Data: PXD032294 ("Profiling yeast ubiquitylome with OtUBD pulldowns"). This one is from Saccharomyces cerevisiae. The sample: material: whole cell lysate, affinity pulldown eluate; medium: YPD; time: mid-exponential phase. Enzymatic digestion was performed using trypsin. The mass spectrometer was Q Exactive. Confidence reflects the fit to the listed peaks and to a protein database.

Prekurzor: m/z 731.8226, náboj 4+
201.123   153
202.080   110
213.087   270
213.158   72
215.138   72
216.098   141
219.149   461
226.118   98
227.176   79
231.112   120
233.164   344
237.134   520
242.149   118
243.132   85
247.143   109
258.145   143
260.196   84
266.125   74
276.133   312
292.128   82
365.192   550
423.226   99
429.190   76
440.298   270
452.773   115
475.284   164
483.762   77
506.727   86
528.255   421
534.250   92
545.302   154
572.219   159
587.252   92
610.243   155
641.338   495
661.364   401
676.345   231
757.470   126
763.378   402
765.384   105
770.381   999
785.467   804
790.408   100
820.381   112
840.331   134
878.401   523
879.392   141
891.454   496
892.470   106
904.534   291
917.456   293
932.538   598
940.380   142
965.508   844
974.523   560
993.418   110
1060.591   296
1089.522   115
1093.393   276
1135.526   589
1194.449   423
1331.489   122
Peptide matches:
1. VHQYLEFQSLSNFHTYENDC[+45.9877]FEK	secure, 99%
PTMs: methylthio (MMTS) blocking on C20
Molecular formula: C131H182N32O41S2
Explained intensity: 31%
Bond coverage: 13 of 22
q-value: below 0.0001
Species: Saccharomyces cerevisiae
Precursor neutral mass: 2923.261 Da
Order taken from the database: V1-H2, S9-L10, S11-F13, Y16-D19, F21-K23
Fragment annotation:
- 770.38: b6
- 365.19: b3
- 237.13: b2
- 641.34: b5
- 1194.45: y9
- 528.26: b4
- 917.46: b7
- 1093.39: y8
- 572.22: y4
- 258.15: y2-H2O
- 940.38: y15++
- 840.33: y13++
- 1331.49: y10
- 423.23: y3
- 534.25: int. QYLE
- 429.19: int. HQY